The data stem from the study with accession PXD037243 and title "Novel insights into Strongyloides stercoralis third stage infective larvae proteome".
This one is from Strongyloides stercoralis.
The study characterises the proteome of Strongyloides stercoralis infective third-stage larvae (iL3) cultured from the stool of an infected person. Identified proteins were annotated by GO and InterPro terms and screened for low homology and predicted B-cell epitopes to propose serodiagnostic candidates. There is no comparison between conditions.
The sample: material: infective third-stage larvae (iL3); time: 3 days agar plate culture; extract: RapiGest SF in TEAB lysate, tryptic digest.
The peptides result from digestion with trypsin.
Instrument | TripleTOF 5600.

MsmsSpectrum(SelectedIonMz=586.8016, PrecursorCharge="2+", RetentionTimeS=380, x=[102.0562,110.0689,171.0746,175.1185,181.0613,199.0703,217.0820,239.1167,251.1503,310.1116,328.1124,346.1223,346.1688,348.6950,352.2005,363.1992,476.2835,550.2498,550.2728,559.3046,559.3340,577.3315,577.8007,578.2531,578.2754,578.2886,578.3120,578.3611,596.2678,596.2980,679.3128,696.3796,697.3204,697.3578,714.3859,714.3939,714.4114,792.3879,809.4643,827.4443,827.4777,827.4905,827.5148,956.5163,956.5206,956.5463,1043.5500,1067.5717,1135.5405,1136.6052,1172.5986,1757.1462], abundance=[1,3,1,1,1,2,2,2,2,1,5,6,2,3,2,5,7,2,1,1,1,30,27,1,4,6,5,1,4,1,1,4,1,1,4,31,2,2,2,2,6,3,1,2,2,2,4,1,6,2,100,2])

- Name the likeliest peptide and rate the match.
  ESELHTITSR (confidence 99%)

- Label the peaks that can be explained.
  a1 = 102.0562, y1 = 175.1185, b2-H2O = 199.0703, b2 = 217.0820, int(LH) = 251.1503, b3-H2O = 328.1124, b3 = 346.1223, y3-NH3 = 346.1688, y6-H2O++ = 348.6950, int(LHT) = 352.2005, y3 = 363.1992, y4 = 476.2835, y5 = 577.3315, b5-H2O = 578.2531, parent-NH3++ = 578.2886, b5 = 596.2678, y6-H2O = 696.3796, b6 = 697.3204, y6-NH3 = 697.3578, y6 = 714.3859, b7-H2O = 792.3879, y7-H2O = 809.4643, y7 = 827.4777, y8 = 956.5163, y9 = 1043.5500, parent = 1172.5986